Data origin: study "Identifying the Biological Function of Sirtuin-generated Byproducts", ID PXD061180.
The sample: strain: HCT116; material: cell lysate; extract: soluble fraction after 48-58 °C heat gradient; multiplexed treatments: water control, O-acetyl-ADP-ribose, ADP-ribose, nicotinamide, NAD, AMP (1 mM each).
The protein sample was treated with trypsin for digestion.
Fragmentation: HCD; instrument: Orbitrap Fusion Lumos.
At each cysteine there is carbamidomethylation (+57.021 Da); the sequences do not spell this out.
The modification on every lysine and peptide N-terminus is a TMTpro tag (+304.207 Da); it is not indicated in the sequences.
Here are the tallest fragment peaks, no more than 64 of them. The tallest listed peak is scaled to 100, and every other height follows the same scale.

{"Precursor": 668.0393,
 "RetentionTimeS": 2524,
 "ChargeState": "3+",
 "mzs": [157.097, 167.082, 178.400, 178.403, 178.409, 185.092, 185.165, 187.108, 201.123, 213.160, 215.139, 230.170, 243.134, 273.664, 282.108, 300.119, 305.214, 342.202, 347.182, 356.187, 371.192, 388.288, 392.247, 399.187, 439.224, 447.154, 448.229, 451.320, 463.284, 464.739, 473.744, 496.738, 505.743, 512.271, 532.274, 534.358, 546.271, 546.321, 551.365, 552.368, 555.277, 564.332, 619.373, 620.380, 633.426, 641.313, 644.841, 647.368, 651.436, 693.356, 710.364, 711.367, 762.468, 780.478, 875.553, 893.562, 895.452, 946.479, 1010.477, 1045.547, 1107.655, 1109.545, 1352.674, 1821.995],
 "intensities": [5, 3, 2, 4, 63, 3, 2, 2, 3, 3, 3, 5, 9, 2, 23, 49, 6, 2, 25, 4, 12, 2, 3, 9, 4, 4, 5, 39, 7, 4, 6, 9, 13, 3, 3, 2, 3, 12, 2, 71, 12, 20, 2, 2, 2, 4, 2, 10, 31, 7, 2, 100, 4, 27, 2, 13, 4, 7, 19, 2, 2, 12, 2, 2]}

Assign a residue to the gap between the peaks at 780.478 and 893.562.
Observed 113.084, residue mass 113.084, matched to leucine or isoleucine (L/I).

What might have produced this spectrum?
SATM[+15.9949]PSDVLEVTK
Probability: 99%
Other possibilities: n/a

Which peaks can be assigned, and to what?
157.097 int(PS-28)
167.082 int(PS-18)
185.092 int(PS)
185.165 int(VL-28)
201.123 int(VT)
213.160 int(VL)
215.139 int(LE-28)
243.134 int(LE)
282.108 int(PSD-18)
300.119 int(PSD)
305.214 cleaved tag
342.202 int(VLE)
392.247 b1
399.187 int(PSDV)
447.154 int(M[+15.9949]PSD)
451.320 y1
463.284 b2
512.271 int(PSDVL)
534.358 y2-18
546.321 b3-18
552.368 y2
564.332 b3
633.426 y3-18
641.313 int(PSDVLE)
647.368 b4-64
651.436 y3
693.356 b4-18
711.367 b4
762.468 y4-18
780.478 y4
875.553 y5-18
893.562 y5
895.452 b6
946.479 b7-64
1010.477 b7
1045.547 b8-64
1107.655 y7
1109.545 b8

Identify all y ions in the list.
y1, y2, y3, y4, y5 and y7.